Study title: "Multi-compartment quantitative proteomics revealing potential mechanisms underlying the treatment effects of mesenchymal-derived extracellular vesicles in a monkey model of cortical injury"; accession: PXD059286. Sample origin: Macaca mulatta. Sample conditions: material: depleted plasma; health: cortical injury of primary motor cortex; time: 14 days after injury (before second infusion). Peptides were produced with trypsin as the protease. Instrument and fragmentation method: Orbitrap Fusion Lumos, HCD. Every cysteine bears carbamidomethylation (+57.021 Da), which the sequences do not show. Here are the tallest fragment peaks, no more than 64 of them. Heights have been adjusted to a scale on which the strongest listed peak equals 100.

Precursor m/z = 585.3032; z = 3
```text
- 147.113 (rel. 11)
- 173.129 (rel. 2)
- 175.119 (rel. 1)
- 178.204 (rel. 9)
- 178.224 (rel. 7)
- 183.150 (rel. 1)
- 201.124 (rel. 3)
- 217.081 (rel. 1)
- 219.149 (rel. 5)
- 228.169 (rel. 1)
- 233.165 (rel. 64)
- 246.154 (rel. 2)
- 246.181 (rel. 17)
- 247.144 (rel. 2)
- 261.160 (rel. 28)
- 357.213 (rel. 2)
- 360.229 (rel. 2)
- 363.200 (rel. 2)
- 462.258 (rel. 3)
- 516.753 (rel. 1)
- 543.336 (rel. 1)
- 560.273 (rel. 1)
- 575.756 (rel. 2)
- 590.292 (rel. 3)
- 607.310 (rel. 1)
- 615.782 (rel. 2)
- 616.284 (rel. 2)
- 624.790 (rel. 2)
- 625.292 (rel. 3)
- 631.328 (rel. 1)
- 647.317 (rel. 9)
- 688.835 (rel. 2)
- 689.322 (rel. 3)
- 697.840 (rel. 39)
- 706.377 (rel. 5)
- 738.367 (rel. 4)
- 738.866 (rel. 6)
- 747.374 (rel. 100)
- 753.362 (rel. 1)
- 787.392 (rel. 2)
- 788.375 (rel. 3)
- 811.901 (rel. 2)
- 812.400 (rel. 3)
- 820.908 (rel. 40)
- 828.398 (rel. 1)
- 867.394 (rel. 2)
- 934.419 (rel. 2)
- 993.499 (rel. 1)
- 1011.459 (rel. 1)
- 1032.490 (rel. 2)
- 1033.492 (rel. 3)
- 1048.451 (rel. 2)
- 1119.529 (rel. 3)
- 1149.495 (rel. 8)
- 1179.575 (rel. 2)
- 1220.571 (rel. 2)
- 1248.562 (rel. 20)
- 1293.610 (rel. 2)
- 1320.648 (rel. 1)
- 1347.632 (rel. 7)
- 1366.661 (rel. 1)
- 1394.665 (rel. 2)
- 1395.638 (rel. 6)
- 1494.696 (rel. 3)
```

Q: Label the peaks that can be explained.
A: y1 = 147.113 | int. VT-CO = 173.129 | int. VT = 201.124 | int. SE = 217.081 | int. FV-CO = 219.149 | y2-H2O = 228.169 | a2 = 233.165 | y2 = 246.181 | int. FV = 247.144 | b2 = 261.160 | y3-H2O = 357.213 | b3 = 360.229 | y4 = 462.258 | int. PFSEV = 560.273 | y10^2+ = 590.292 | y11^2+ = 647.317 | y12-H2O^2+ = 688.835 | y12-NH3^2+ = 689.322 | y12^2+ = 697.840 | y6 = 706.377 | y13-H2O^2+ = 738.367 | y13-NH3^2+ = 738.866 | y13^2+ = 747.374 | y14-H2O^2+ = 811.901 | y14-NH3^2+ = 812.400 | y14^2+ = 820.908 | y10 = 1179.575 | y12 = 1394.665

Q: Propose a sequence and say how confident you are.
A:
1. LFVTNGERMPFSEVK: 99%

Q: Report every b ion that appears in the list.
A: b2 and b3.

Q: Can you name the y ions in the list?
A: y1, y2, y4, y6, y10, y11, y12, y13 and y14.